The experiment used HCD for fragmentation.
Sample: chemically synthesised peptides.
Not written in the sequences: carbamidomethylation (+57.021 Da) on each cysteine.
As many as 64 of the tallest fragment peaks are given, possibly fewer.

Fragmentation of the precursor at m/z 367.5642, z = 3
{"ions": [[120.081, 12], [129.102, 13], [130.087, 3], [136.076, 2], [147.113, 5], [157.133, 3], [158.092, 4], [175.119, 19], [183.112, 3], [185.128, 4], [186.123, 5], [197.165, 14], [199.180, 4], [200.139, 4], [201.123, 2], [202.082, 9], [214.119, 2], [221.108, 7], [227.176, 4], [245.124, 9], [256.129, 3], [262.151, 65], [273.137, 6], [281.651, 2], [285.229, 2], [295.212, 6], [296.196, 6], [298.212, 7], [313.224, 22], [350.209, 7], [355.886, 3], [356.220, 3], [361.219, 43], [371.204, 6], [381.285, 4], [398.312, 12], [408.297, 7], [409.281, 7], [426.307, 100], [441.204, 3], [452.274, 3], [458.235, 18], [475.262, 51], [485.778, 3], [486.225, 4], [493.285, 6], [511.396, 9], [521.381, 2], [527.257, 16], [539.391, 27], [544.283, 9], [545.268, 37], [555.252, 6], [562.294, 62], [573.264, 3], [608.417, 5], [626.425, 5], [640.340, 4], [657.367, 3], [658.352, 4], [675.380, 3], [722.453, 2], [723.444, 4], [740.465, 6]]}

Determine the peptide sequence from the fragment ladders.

The 3+ precursor at m/z 367.5642 corresponds to a neutral mass of 1099.671 Da.

y ladder, read from the C-terminal end, beginning with water plus a proton (19.018):
y1 175.119: +156.101 = R
y2 262.151: +87.032 = S
y3 361.219: +99.068 = V
y4 475.262: +114.043 = N
y5 562.294: +87.032 = S
y6 675.380: +113.086 = L/I
From the final y ion to the full peptide (MH+): 425.30 = a stretch that the mass alone does not identify

b series, N-terminal end first, starting from the mass of a proton (1.007):
b2 200.139: +199.132 = a gap that fits A + K (order open)
b3 313.224: +113.085 = L/I
b4 426.307: +113.083 = L/I
b5 539.391: +113.084 = L/I
b6 626.425: +87.034 = S
b7 740.465: +114.040 = N
Last b ion to MH+ minus water: 342.20 = a stretch that the mass alone does not identify

Partial sequence: {199.132}LLLSNVSR. L stands for leucine or isoleucine, which have the same mass.

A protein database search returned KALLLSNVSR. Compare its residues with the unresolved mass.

199.132 Da is KA, whose residues add up to 199.132.
The peptide's calculated mass is 1099.671 Da.

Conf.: 0.99
Explained peaks: {"426.307": "b4", "262.151": "y2", "562.294": "y5", "475.262": "y4", "361.219": "y3", "545.268": "y5-NH3", "539.391": "b5", "313.224": "b3", "175.119": "y1", "458.235": "y4-NH3", "398.312": "a4", "202.082": "int SN", "544.283": "y5-H2O", "245.124": "y2-NH3", "511.396": "a5", "408.297": "b4-H2O", "298.212": "int ALL", "409.281": "b4-NH3", "740.465": "b7", "295.212": "b3-H2O", "273.137": "y5-NH3^2", "296.196": "b3-NH3", "626.425": "b6", "186.123": "int NV-CO", "608.417": "b6-H2O", "185.128": "int AL", "658.352": "y6-NH3", "227.176": "int LL", "199.180": "int LL-CO", "723.444": "b7-NH3", "158.092": "y1-NH3", "200.139": "b2", "675.380": "y6", "183.112": "b2-NH3", "157.133": "int AL-CO", "657.367": "y6-H2O", "285.229": "a3", "281.651": "y5^2", "201.123": "int LS", "722.453": "b7-H2O", "521.381": "b5-H2O", "214.119": "int NV"}